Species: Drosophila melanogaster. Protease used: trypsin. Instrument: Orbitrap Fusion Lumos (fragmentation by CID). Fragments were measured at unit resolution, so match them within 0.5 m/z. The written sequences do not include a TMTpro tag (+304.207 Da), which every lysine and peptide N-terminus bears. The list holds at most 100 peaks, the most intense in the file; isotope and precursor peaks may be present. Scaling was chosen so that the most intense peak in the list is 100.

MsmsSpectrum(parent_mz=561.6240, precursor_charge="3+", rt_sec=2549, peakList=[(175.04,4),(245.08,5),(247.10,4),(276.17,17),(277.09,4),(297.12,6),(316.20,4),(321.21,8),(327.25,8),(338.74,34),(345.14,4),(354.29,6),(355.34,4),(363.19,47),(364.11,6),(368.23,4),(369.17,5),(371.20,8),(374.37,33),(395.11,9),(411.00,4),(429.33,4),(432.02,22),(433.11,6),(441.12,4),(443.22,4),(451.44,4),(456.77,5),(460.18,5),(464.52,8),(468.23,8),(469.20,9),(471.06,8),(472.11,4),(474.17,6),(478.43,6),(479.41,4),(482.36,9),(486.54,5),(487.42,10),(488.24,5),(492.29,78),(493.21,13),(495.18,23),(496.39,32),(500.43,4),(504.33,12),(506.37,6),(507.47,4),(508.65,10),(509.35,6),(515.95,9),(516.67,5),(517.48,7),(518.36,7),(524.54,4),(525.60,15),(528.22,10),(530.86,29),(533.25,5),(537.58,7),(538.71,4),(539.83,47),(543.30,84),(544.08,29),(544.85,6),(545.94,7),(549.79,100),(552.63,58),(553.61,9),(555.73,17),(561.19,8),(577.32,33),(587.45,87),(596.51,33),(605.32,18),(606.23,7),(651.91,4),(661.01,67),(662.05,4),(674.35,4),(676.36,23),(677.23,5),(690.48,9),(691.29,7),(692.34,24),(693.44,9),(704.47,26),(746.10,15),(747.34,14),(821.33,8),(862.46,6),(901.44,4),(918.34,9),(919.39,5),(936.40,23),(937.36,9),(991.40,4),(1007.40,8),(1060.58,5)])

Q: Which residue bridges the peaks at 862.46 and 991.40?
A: A residue mass of 129.04, that of glutamate (E), matches the observed gap of 128.94.

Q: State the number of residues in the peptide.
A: 13 residues in total.

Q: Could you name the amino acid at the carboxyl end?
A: Arginine, symbol R.

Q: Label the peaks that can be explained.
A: 175.04 (y1), 276.17 (y2), 345.14 (y3-H2O), 363.19 (y3), 364.11 (y3 13C), 374.37 (b5++), 432.02 (b6++), 469.20 (y8++), 487.42 (b7-H2O++), 492.29 (y4), 493.21 (y4 13C), 495.18 (y9-H2O++), 496.39 (b7++), 504.33 (y9++), 530.86 (b8-H2O++), 539.83 (b8++), 555.73 (p-H2O+++), 577.32 (b3), 587.45 (b9-H2O++), 596.51 (b9++), 605.32 (y5), 606.23 (y5 13C), 661.01 (b10++), 676.36 (b4), 677.23 (b4 13C), 692.34 (y6), 693.44 (y6 13C), 704.47 (b11++), 746.10 (b12-H2O++), 821.33 (y7), 862.46 (b6), 936.40 (y8), 937.36 (y8 13C), 991.40 (b7), 1007.40 (y9)

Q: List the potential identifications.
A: SGQVADESLESTR (0.99)

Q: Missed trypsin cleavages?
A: There are none.

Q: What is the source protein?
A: Synaptosomal-associated protein (Snap24, Q9VH76), residues 20 to 32.

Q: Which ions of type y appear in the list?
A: y1, y2, y3, y4, y5, y6, y7, y8 and y9.

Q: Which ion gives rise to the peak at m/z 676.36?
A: At m/z 676.36 the ion is b4, which denotes the first 4 residues (SGQV), charge 1+.